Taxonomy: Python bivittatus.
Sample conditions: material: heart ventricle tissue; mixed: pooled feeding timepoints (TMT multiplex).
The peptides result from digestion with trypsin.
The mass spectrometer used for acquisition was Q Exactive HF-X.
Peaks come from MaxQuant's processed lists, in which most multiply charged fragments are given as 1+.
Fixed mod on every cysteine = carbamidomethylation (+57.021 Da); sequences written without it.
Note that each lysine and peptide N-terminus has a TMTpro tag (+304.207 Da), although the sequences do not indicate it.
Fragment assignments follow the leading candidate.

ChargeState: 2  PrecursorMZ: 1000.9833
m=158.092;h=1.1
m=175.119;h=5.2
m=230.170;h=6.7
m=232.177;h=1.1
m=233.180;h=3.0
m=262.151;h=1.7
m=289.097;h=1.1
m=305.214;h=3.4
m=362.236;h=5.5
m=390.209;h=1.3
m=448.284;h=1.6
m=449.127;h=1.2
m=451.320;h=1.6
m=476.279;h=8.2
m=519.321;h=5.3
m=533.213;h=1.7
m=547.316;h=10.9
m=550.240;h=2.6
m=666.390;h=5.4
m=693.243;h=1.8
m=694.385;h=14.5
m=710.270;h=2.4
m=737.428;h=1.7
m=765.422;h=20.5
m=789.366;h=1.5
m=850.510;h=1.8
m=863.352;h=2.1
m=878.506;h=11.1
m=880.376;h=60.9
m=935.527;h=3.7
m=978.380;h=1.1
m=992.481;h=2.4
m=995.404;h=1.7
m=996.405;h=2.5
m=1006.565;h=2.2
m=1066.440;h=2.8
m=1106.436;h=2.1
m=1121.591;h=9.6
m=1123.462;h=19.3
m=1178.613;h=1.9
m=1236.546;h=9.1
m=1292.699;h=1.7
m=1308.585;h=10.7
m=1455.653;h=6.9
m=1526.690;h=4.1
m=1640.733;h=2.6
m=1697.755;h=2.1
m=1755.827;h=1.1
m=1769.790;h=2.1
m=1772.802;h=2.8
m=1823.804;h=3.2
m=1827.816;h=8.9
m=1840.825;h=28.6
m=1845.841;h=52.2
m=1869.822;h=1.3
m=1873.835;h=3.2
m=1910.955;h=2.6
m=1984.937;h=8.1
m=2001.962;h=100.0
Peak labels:
y1: 175.119
y2: 262.151
y3: 390.209
y4: 550.240
y5: 710.270
y7: 880.376
y8: 995.404
y9: 1066.440
y10: 1123.462
y11: 1236.546
b1: 362.236
b2: 476.279
b3: 547.316
b4: 694.385
b5: 765.422
b6: 878.506
b7: 935.527
b8: 1006.565
b9: 1121.591
b10: 1178.613
y1-NH3: 158.092
y4-NH3: 533.213
y5-NH3: 693.243
y7-NH3: 863.352
y8-NH3: 978.380
y10-NH3: 1106.436
a2: 448.284
a3: 519.321
a4: 666.390
a5: 737.428
a6: 850.510
internal CQ: 289.097
internal CCQ: 449.127
cleaved tag: 305.214
Match: GNAFAIGADGLCCQSR (99%)
Mods: only the fixed ones
Precursor error: -0.4 ppm
Explained intensity: 46%
Cleavages seen: 15 of 15
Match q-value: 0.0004
Protein: ATP-dependent RNA helicase (DDX1, A0A9F2KWI1)
Position in protein: 99-114
Order not fixed by the main ion series: none